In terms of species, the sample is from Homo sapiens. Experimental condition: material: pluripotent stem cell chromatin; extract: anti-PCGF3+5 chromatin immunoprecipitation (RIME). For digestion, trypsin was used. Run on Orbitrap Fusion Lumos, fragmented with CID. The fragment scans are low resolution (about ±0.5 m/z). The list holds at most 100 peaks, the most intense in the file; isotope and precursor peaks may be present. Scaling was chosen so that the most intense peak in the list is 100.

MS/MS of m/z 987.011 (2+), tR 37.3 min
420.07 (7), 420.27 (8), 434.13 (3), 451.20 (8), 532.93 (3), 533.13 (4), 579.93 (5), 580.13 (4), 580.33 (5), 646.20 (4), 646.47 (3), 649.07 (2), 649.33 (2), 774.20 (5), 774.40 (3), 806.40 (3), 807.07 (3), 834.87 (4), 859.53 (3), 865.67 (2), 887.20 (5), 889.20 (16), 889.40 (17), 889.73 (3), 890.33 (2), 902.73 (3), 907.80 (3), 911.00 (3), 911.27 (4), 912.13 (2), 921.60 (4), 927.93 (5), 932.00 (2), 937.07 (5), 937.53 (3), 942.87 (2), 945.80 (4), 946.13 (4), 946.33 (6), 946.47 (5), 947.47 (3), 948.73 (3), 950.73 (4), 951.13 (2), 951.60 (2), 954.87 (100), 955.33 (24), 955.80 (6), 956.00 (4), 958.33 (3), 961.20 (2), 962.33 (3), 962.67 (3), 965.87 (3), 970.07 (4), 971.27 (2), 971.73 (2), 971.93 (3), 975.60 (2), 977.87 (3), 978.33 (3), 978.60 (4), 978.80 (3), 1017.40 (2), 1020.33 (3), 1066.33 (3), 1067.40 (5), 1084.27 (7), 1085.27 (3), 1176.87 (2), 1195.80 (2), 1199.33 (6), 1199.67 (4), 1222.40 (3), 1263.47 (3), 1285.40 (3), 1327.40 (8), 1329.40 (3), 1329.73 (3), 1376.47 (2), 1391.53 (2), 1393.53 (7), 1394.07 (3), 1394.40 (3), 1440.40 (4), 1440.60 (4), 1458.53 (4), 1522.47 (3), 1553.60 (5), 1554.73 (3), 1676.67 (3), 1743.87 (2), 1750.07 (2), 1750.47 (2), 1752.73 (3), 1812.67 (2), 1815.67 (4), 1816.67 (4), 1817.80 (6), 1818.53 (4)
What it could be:
1. (tmtpro)-DLIQDQNM(ox)DEK(tmtpro) | 0.99
Elemental formula: C70[13C]14H139N17[15N]4O30S; Calculated mass: 1972.0069 Da; Matched intensity: 22%; Cleavages seen: 8 of 10; From protein: Pinin (PNN, Q9H307); Order not fixed by the main ion series: N7-D9
Marked peaks: 889.40 is b5, 420.27 is b1, 1327.40 is y8, 451.20 is y1, 1084.27 is y6, 1393.53 is b9, 1199.33 is y7, 774.20 is b4, 1553.60 is y10, 580.33 is y2, 1067.40 is y6-NH3, 1440.60 is y9, 646.20 is b3, 533.13 is b2, 1066.33 is y6-H2O, 434.13 is y1-NH3, 1522.47 is b10, 1554.73 is y10 isotope, 1085.27 is y6 isotope, 1376.47 is b9-NH3, 1017.40 is b6